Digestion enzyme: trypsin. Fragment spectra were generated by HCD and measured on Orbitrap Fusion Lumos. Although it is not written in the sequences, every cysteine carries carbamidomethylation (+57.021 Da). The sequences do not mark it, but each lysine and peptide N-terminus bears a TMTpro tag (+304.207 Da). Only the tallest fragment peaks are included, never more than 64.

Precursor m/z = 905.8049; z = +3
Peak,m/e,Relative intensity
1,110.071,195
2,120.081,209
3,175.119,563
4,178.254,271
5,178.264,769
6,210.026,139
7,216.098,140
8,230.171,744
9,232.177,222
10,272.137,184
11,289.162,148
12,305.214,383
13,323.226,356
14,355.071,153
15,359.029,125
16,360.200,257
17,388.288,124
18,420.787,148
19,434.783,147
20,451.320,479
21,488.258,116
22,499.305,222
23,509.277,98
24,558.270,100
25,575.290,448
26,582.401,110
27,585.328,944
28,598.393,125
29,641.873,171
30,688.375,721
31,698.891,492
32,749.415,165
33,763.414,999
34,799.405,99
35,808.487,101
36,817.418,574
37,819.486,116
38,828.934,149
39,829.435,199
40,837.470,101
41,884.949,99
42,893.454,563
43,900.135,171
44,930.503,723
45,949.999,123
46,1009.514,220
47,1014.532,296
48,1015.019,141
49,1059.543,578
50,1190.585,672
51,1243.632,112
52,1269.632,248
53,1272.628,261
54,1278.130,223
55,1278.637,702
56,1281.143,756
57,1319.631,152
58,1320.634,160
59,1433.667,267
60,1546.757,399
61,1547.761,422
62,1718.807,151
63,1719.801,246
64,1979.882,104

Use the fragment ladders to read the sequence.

Converting the precursor at m/z 905.8049 (3+) to neutral mass gives 2714.393 Da.

Here is the y series, read from the C-terminus and starting from water plus a proton (19.018):
y1 175.119: +156.101 = R
y2 289.162: +114.043 = N
y3 360.200: +71.038 = A
y4 488.258: +128.058 = Q
y5 575.290: +87.032 = S
y6 688.375: +113.085 = L/I
y7 817.418: +129.043 = a gap consistent with E
y8 930.503: +113.085 = L/I
y9 1059.543: +129.040 = E
y10 1190.585: +131.042 = M
y11 1319.631: +129.046 = E
y12 1433.667: +114.036 = N
y13 1546.757: +113.090 = L/I
y15 1718.807: +172.050 = perhaps D + G (order unknown)
Step from the final y ion to the whole peptide (MH+): 996.59 = an unresolved gap

From these steps alone: <996.59><172.050>LNEMEL<129.043>LSQANR. L stands for leucine or isoleucine, which have the same mass.

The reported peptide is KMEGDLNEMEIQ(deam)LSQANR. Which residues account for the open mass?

(tmtpro)-K(tmtpro)ME accounts for the 996.59 gap (calc. 996.592).
GD accounts for the 172.050 gap (calc. 172.048).
Q(deam) accounts for the 129.043 gap (calc. 129.043).
Calculated mass 2714.386 Da; observed 2714.393 Da.

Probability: 0.99
What each peak is: 175.119 y1, 216.098 SQ internal, 272.137 y2-NH3, 289.162 y2, 305.214 intact tag, 360.200 y3, 434.783 b2^2, 488.258 y4, 499.305 b3^2, 558.270 y5-NH3, 575.290 y5, 585.328 b5^2, 641.873 b6^2, 688.375 y6, 698.891 b7^2, 763.414 b8^2, 799.405 y7-H2O, 817.418 y7, 828.934 b9^2, 829.435 b9^2 M+1, 884.949 b10-NH3^2, 893.454 b10^2, 900.135 precursor-NH3^3, 930.503 y8, 949.999 b11^2, 1059.543 y9, 1190.585 y10, 1319.631 y11, 1320.634 y11 M+1, 1433.667 y12, 1546.757 y13, 1547.761 y13 M+1, 1718.807 y15, 1719.801 y15 M+1